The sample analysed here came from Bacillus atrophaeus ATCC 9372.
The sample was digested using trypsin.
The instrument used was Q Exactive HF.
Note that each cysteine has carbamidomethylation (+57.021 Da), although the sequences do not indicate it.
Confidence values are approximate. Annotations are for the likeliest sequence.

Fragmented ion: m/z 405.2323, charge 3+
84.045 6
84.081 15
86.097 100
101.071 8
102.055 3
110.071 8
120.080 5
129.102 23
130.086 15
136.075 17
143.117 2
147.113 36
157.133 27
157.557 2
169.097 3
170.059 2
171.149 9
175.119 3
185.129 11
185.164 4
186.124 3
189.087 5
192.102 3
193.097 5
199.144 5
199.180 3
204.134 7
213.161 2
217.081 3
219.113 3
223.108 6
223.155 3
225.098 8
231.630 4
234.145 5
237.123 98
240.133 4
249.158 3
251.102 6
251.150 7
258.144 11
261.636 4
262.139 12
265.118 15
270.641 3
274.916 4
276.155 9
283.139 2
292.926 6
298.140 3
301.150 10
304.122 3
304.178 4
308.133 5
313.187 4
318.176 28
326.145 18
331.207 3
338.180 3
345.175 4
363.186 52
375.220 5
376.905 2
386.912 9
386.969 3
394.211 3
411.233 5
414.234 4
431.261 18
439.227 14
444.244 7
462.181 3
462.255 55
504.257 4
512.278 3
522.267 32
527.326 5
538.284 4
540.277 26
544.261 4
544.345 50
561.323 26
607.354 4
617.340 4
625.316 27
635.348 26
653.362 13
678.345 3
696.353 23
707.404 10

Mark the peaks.
147.113 y_1; 276.155 y_2; 363.186 y_3; 462.255 y_4; 231.630 y_4^2+; 561.323 y_5; 189.087 b_2; 326.145 b_3; 439.227 b_4; 540.277 b_5; 270.641 b_5^2+; 653.362 b_6; 129.102 y_1-H2O; 130.086 y_1-NH3; 258.144 y_2-H2O; 345.175 y_3-H2O; 444.244 y_4-H2O; 308.133 b_3-H2O; 522.267 b_5-H2O; 261.636 b_5-H2O^2+; 635.348 b_6-H2O; 318.176 b_6-H2O^2+; 411.233 a_4; 512.278 a_5; 171.149 internal VV-CO; 185.164 internal IV-CO; 199.144 internal VV; 213.161 internal IV; 217.081 internal SE; 223.155 internal HI-CO; 225.098 internal SH; 251.150 internal HI; 338.180 internal SHI; 84.045 imm E-H2O; 84.081 imm K-NH3; 86.097 imm L/I; 102.055 imm E; 110.071 imm H

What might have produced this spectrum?
1. TSHITIVVSEK [0.99]

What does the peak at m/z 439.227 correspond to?
m/z 439.227 corresponds to b_4, i.e. the first 4 residues (TSHI), charge 1+.

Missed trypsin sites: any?
No, none.